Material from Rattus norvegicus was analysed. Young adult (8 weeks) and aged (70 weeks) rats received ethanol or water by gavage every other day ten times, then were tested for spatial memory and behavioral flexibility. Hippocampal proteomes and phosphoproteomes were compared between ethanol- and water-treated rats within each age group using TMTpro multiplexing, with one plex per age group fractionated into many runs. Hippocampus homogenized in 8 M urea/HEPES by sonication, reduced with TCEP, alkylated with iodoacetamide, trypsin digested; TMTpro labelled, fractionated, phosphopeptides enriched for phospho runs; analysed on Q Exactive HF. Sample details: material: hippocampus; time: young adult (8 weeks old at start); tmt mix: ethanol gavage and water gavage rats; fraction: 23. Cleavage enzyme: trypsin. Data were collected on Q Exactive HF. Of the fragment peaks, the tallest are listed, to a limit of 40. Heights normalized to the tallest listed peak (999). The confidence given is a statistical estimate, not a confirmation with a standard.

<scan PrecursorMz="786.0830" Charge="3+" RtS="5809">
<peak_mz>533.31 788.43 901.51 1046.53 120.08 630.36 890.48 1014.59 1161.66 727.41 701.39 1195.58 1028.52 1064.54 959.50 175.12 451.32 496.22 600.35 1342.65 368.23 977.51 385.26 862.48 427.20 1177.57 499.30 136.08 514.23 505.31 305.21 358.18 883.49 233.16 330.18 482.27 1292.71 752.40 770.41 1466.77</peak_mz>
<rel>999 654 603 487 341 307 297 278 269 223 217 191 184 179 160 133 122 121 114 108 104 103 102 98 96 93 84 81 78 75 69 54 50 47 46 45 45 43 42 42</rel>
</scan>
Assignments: {"120.08": "imm F", "136.08": "imm Y", "175.12": "y1", "305.21": "cleaved tag", "358.18": "PPY internal", "368.23": "y3-NH3", "385.26": "y3", "482.27": "y4-NH3", "499.30": "y4", "505.31": "a2", "533.31": "b2", "600.35": "y5", "630.36": "b3", "701.39": "y6", "727.41": "b4", "770.41": "y7-H2O", "788.43": "y7", "862.48": "a5", "883.49": "y8-H2O", "890.48": "b5", "901.51": "y8", "959.50": "b6-H2O", "977.51": "b6", "1014.59": "y9", "1046.53": "b7-H2O", "1064.54": "b7", "1161.66": "y10", "1177.57": "b8-H2O", "1195.58": "b8", "1292.71": "y11", "1342.65": "b9", "1466.77": "y13"}
Top candidate: (+304.21)-PMPPYSSMFILSTTNPLR
Match confidence: secure
Other candidates: none close
Calculated mass: 2355.2292 Da | Error: -0.8 ppm | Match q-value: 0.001 | Protein's organism: Rattus norvegicus | Precursor neutral mass: 2355.227 Da